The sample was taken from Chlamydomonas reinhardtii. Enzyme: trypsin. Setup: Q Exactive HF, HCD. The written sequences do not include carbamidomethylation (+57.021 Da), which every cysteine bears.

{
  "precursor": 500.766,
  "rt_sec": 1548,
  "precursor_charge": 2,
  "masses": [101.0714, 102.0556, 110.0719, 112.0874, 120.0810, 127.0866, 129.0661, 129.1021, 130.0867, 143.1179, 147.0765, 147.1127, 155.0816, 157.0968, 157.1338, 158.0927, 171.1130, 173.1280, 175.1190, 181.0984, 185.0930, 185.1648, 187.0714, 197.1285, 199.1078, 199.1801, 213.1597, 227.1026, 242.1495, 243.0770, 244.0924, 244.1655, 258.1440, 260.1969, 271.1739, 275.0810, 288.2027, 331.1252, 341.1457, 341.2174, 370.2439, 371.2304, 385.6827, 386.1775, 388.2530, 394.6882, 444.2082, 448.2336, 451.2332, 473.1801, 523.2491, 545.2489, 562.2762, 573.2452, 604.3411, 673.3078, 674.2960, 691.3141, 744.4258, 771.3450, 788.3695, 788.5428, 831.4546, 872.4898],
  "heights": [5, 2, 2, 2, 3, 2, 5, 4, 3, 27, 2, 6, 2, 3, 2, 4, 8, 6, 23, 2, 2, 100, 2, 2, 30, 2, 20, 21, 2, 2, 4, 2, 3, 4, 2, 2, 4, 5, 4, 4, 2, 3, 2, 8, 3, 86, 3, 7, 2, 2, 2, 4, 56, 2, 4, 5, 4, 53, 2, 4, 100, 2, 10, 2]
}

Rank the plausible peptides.
VLPENCLR
Assignment confidence: almost certain

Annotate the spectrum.
imm(E) 102.06; imm(R-NH3) 112.09; y1-NH3 158.09; y1 175.12; a2 185.16; int(PE-CO) 199.11; b2 213.16; int(PE) 227.10; int(EN) 244.09; y2-NH3 271.17; int(NC) 275.08; y2 288.20; int(PEN) 341.15; y6-H2O(2+) 385.68; y6-NH3(2+) 386.18; y6(2+) 394.69; y3 448.23; y7(2+) 451.23; y4-NH3 545.25; y4 562.28; y5-H2O 673.31; y5-NH3 674.30; y5 691.31; y6-NH3 771.35; y6 788.37